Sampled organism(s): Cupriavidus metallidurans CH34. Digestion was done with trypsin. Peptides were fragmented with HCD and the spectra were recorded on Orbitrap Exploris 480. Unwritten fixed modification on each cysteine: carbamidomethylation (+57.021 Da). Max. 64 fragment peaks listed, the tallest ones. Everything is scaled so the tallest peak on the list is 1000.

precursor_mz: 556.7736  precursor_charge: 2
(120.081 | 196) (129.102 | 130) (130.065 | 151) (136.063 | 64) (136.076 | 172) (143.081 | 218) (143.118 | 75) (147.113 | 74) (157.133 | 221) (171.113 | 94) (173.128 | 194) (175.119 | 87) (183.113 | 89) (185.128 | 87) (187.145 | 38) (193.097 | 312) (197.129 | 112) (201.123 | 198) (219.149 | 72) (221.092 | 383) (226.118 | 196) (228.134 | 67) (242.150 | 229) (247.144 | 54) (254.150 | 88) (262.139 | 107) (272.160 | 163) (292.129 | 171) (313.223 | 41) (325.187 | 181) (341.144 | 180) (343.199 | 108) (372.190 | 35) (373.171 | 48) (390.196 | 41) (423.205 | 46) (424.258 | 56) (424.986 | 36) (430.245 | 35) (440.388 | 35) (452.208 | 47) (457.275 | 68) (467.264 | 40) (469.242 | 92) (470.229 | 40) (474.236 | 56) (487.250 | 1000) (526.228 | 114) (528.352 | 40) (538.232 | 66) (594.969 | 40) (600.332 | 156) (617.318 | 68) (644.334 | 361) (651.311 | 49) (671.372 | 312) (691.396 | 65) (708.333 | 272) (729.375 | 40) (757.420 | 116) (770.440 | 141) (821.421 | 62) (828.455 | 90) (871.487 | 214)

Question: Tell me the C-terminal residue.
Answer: Arginine, R.

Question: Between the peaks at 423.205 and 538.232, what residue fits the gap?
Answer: The gap comes to 115.027. The residue that fits is aspartate (D), residue mass 115.027.

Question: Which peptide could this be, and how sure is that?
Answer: GYAIGLDM(ox)TR
Estimated confidence: 99%

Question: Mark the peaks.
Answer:
b2	221.092
y6-64	644.334
a2	193.097
y6	708.333
immonium Y	136.076
b3	292.129
y7-64	757.420
y8-64	828.455
y1	175.119
y4	538.232
y7	821.421
y5	651.311
y3	423.205

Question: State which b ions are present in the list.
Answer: b2 and b3.

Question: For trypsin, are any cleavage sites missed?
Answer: Count: 0.

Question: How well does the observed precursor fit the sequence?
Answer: From the calculated m/z, 556.7739, an error of -0.5 ppm follows.